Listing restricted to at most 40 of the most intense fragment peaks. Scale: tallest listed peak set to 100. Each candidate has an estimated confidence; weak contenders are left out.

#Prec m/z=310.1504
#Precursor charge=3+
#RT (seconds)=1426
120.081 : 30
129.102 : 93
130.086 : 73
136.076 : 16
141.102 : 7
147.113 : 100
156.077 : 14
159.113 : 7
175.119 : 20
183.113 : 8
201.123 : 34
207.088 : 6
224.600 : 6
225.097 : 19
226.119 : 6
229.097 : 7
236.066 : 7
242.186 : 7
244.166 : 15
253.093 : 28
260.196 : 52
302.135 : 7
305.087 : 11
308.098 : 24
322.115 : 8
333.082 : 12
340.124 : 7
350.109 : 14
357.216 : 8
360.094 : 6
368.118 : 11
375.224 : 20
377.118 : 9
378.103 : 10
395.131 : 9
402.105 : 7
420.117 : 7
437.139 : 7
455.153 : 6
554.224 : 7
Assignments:
147.113  y1
260.196  y2
375.224  y3
368.118  b3
455.153  b4
554.224  b5
129.102  y1-18
130.086  y1-17
242.186  y2-18
357.216  y3-18
350.109  b3-18
437.139  b4-18
340.124  a3
207.088  int. HS-18
225.097  int. HS
253.093  int. DH
302.135  int. SVD
Possible identities:
* DDHSVDIK, weak
* DDHSVDLK, weak

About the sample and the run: Recorded for this sample: material: conidial surface peptides (trypsin shaving); medium: potato dextrose agar. The proteins were cleaved with trypsin. Instrument of acquisition: Q Exactive HF.